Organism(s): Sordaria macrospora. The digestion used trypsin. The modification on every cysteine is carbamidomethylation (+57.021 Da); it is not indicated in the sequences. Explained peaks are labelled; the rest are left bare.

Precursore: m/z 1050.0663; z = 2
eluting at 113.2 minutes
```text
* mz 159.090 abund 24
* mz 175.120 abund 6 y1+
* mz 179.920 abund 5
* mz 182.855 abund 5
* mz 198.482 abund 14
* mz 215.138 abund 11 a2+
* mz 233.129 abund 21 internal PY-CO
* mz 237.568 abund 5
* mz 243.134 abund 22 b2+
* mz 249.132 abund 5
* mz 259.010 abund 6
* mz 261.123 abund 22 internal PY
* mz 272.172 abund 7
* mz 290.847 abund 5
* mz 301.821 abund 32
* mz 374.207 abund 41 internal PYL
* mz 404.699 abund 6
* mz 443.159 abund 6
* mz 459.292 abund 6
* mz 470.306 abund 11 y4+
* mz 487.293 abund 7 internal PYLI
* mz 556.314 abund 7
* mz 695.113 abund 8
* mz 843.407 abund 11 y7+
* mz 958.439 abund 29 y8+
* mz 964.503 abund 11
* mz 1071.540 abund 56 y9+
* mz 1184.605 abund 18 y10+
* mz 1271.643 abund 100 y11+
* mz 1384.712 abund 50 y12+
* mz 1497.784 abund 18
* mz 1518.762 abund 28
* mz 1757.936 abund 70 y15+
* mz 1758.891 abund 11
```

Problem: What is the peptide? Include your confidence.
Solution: ELVPYLISLLDDEEPVVR
Probability correct: 99%

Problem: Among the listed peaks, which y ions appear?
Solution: y1, y4, y7, y8, y9, y10, y11, y12 and y15.